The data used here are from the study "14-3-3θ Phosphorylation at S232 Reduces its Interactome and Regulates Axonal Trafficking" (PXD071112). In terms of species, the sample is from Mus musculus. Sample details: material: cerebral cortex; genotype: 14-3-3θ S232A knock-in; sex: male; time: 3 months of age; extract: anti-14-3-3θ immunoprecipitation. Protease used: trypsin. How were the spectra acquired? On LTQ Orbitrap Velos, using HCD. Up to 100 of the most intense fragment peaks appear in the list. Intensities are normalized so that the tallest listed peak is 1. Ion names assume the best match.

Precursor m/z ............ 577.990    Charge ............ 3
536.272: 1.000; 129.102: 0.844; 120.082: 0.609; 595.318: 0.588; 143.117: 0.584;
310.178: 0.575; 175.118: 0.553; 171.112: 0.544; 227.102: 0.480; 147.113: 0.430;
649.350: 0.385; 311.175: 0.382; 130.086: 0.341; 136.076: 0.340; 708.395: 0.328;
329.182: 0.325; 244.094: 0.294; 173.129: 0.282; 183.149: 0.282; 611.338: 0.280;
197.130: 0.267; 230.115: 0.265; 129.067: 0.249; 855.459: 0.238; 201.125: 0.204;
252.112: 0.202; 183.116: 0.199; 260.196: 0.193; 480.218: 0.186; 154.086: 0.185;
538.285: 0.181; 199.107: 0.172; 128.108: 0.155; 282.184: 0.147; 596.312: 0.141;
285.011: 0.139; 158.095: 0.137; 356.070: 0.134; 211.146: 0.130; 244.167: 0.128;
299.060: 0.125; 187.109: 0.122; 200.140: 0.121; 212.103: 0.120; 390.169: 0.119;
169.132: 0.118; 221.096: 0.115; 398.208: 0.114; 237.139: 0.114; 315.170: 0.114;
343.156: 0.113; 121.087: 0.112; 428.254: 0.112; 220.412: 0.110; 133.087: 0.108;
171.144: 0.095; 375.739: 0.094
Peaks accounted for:
y1-H2O: 129.10
y1-NH3: 130.09
Y immonium: 136.08
y1: 147.11
a2: 173.13
b2-H2O: 183.12
b2: 201.13
GAD internal: 244.09
y2: 310.18
b3-H2O: 311.18
b3: 329.18
PEY internal: 390.17
b4: 428.25
y4: 536.27
y11++: 596.31
b6-NH3: 611.34
y5: 649.35
Possible peptides: {"VTQVLSLGADVLPEYK": "almost certain"}
Calculated monoisotopic mass: 1730.9455 Da; Explained intensity: 42%; Precursor neutral mass: 1730.948 Da; Residues whose order the peaks leave open: V1-T2, S6-V11, P13-E14